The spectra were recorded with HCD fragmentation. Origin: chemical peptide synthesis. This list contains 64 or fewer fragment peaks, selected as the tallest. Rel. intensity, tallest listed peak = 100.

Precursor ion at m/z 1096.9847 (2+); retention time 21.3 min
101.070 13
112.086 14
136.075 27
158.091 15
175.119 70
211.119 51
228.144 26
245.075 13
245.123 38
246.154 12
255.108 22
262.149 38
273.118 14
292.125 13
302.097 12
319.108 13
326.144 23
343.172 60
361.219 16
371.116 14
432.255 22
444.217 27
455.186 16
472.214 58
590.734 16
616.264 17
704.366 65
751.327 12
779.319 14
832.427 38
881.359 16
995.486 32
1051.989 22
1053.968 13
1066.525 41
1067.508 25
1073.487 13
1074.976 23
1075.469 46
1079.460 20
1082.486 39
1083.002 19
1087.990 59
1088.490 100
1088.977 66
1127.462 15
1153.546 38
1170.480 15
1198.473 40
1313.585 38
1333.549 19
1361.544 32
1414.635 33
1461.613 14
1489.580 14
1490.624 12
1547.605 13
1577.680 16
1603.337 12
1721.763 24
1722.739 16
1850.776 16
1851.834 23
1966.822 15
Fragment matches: [(175.119, "y1"), (262.149, "y2"), (361.219, "y3"), (432.255, "y4"), (704.366, "y7"), (832.427, "y8"), (995.486, "y9"), (1066.525, "y10"), (1153.546, "y11"), (1313.585, "y12"), (1414.635, "y13"), (1577.680, "y14"), (1721.763, "y16"), (1850.776, "y17"), (228.144, "b2"), (343.172, "b3"), (472.214, "b4"), (616.264, "b6"), (779.319, "b7"), (1198.473, "b11"), (1361.544, "b12"), (1489.580, "b13"), (881.359, "b16^2"), (158.091, "y1-NH3"), (245.123, "y2-NH3"), (211.119, "b2-NH3"), (326.144, "b3-NH3"), (455.186, "b4-NH3"), (590.734, "b11-H2O^2"), (444.217, "a4"), (1170.480, "a11"), (1333.549, "a12"), (1087.990, "parent-H2O^2"), (245.075, "int(DE)"), (255.108, "int(QGS-H2O)"), (273.118, "int(QGS)"), (302.097, "int(DEG)"), (319.108, "int(C[Carbamidomethyl]SA)"), (101.070, "Imm-Q"), (112.086, "Imm-R-NH3"), (136.075, "Imm-Y"), (1088.490, "parent-H2O^2+i")]
Candidate sequences: {"ARDEGSYTC[Carbamidomethyl]SAYQGSQAVSR": 0.99}
Modifications: carbamidomethylation on C9
Elemental formula: C88H137N29O35S
Theoretical neutral mass: 2191.9553 Da
Precursor mass error: -0.2 ppm
Matched intensity: 74%
Neutral mass: 2191.955 Da